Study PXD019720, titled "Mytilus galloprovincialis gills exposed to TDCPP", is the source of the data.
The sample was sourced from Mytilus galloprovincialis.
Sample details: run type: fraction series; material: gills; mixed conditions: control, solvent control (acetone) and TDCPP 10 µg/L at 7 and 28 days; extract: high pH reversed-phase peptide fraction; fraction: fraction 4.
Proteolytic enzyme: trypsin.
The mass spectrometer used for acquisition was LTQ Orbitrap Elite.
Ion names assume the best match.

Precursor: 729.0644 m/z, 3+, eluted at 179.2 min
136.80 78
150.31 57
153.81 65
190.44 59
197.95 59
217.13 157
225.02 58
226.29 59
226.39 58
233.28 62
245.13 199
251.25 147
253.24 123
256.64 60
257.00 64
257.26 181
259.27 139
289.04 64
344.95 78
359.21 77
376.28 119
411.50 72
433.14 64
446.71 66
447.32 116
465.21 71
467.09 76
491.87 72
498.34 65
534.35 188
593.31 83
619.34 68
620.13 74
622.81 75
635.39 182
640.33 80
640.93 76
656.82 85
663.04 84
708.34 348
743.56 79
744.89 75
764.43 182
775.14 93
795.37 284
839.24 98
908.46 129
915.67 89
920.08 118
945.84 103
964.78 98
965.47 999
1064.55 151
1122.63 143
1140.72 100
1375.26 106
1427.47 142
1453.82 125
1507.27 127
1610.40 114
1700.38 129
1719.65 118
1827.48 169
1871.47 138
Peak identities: b1+ 359.21; y1+ 376.28; y2+ 447.32; y3+ 534.35; b3+ 593.31; y4+ 635.39; b4+ 708.34; y5+ 764.43; b5+ 795.37; b6+ 908.46; b7+ 965.47; b8+ 1064.55
Top hit: [TMT6plex]-EYADSLGVPFLETSAK[TMT6plex], 99%
PTMs: a TMT 6/10/11-plex tag on the N-terminus and a TMT 6/10/11-plex tag on K16; Elemental formula: C94[13C]8H159N19[15N]2O31; Monoisotopic mass: 2184.1720 Da; Mass error: -0.3 ppm; Bonds covered: 12 of 15; Protein: Ras-related protein Rab-1A (MGAL_10B072540, A0A8B6HND2); Species: Mytilus galloprovincialis